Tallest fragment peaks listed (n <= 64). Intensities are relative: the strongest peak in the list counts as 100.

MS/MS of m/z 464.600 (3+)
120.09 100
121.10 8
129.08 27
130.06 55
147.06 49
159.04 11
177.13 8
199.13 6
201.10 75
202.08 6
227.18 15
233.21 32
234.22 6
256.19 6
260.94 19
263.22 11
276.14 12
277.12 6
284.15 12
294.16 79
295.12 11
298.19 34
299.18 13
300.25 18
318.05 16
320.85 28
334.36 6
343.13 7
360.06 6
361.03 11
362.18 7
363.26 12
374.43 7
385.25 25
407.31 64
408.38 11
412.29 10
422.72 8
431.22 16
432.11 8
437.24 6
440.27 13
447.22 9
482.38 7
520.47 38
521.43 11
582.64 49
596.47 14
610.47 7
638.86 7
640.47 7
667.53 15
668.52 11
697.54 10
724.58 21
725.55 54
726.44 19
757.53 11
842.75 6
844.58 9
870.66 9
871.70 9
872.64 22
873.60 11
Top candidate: DLRPWGFILFK - firm
PTMs: none
Chemical formula: C70H102N16O14
Monoisotopic mass: 1390.7761 Da
Matched intensity: 56%
Bonds covered: 10 of 10
Measured neutral mass: 1390.778 Da
Order not shown by the fragments: none
Fragment assignments: immonium F = 120.09, y1 = 147.06, immonium W = 159.04, a2 = 201.10, y4 2+ = 260.94, y2 = 294.16, y5 2+ = 334.36, b3 = 385.25, y3 = 407.31, y3 isotope = 408.38, b4 = 482.38, y4 = 520.47, y4 isotope = 521.43, y9 2+ = 582.64, y10 2+ = 638.86, y5 = 667.53, y6 = 724.58, b6 = 725.55, b6 isotope = 726.44, b7 = 872.64, b7 isotope = 873.60

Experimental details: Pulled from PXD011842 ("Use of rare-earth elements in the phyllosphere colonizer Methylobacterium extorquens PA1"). Taxon: Methylorubrum extorquens PA1. Sample conditions: strain: PA1; material: bacterial cells. The digesting enzyme was trypsin. Instrument and fragmentation method: Orbitrap Fusion, HCD. Fragment tolerance: 0.5 m/z.